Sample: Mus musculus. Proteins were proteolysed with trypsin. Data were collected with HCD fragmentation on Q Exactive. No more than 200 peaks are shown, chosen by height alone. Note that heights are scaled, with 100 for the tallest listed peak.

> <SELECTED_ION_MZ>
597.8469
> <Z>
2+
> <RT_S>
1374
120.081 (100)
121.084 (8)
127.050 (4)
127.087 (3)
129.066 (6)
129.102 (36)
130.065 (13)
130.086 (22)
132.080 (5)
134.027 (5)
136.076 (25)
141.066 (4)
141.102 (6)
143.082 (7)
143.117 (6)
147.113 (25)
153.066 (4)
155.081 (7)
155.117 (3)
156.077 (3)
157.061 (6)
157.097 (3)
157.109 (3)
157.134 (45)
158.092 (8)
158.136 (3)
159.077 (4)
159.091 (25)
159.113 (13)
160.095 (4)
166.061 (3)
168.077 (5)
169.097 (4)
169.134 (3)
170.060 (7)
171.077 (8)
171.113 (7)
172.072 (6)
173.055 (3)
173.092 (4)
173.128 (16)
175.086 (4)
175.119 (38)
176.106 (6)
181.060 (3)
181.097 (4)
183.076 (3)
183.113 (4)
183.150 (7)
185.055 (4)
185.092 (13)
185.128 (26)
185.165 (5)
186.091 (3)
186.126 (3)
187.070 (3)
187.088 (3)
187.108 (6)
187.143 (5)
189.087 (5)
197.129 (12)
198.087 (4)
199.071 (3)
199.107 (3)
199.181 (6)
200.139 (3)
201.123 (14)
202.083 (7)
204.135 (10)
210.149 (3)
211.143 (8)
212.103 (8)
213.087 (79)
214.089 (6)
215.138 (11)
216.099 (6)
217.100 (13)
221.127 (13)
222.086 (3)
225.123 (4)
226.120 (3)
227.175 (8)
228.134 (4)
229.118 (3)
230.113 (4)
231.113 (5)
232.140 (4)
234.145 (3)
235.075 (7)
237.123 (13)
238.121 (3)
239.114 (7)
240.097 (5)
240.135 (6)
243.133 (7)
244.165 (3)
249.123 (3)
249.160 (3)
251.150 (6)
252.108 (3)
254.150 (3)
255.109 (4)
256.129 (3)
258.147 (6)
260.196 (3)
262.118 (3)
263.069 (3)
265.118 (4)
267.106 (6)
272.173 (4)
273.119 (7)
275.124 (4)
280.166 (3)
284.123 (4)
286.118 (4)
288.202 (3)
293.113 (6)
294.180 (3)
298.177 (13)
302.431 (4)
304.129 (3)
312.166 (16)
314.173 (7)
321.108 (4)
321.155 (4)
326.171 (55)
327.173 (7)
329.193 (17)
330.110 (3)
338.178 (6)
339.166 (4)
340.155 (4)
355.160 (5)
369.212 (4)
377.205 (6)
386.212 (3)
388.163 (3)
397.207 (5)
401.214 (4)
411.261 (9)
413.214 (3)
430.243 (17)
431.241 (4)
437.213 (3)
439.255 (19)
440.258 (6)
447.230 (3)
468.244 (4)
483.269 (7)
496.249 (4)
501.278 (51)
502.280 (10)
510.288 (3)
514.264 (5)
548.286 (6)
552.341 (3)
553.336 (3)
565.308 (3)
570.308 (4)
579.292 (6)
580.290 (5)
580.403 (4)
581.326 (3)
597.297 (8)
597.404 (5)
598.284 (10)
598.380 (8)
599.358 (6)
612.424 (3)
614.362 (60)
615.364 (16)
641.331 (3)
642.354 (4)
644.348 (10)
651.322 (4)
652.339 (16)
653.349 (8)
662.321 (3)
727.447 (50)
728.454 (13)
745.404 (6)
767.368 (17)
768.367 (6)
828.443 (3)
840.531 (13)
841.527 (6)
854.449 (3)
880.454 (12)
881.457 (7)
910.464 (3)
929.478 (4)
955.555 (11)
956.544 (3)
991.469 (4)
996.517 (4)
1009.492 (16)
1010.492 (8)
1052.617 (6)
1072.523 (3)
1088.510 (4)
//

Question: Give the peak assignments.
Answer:
b2	143.082
y1-H2O	157.109
y1-NH3	158.092
y1	175.119
y2	232.140
internal-TPG-H2O	238.121
b3	240.135
internal-TPG	256.129
internal-APD	284.123
y3-NH3	312.166
internal-PDI	326.171
internal-PDI M+1	327.173
y3	329.193
b4	355.160
internal-APDI	397.207
y4-NH3	413.214
y4	430.243
internal-PDIL	439.255
internal-PDIL M+1	440.258
b5	468.244
y5-H2O	483.269
y5	501.278
y5 M+1	502.280
internal-PDILI	552.341
a6	553.336
b6	581.326
y6	614.362
y6 M+1	615.364
y7	727.447
y7 M+1	728.454
y8	840.531
y8 M+1	841.527
y9	955.555
y10	1052.617

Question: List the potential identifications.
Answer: AAPDILIATPGR 0.99

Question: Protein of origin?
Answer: Probable ATP-dependent RNA helicase DDX27 (Ddx27, Q921N6), residues 304 to 315.

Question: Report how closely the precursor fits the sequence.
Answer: With a calculated m/z of 597.8457, the error comes to +2.0 ppm.

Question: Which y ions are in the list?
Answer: y1, y2, y3, y4, y5, y6, y7, y8, y9 and y10.